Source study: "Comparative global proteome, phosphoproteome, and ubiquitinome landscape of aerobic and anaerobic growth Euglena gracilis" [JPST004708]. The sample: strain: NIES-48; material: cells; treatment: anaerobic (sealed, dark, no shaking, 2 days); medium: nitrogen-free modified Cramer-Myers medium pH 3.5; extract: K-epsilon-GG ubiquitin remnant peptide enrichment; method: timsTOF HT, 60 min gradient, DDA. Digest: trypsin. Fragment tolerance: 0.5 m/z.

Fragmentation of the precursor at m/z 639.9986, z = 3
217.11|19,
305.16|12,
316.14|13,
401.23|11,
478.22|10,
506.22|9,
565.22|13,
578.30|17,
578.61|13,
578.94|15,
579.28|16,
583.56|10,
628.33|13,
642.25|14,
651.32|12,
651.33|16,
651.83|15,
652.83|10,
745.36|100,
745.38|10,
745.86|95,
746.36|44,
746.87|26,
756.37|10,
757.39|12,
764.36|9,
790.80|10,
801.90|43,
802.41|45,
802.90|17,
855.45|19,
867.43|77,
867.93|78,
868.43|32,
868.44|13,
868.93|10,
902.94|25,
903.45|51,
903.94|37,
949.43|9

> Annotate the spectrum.
305.16 [y3 +TGK], 628.33 [y6 +SHV], 756.37 [y7 +Q], 855.45 [y8 +V], 578.30 [y11²⁺ +GLE], 651.33 [y12²⁺ +F], 745.36 [y14²⁺ +GM], 802.41 [y15²⁺ +I], 867.93 [y16²⁺ +M], 578.94 [y16³⁺], 903.45 [y17²⁺ +A], 316.14 [b3 +LAM], 764.36 [b7], 401.23 [a4]

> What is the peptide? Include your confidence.
  LAMIGMFGLEVQSHVTGK 0.99